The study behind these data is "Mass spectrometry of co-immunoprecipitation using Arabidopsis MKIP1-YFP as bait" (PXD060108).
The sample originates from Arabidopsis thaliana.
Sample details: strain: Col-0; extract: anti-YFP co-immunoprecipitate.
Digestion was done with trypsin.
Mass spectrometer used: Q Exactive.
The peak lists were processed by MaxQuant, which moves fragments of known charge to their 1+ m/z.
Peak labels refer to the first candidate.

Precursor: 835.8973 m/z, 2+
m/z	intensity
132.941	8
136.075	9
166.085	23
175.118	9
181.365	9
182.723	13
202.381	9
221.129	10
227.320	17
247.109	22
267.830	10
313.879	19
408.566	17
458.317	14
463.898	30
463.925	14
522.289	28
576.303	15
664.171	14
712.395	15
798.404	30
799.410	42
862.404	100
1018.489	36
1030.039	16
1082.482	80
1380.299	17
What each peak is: 175.118 y1, 862.404 y7, 1082.482 y9, 247.109 b2, 1018.489 y9-CH4SO, 136.075 immonium Y
Suggested sequence: VM(+15.99)QTLGYPLTM(+15.99)NDR, highly likely, 90%
Mods: oxidation on M2 and oxidation on M11; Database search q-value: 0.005; Order not fixed by the main ion series: V1-M2, Q3-L5, G6-Y7, P8-D13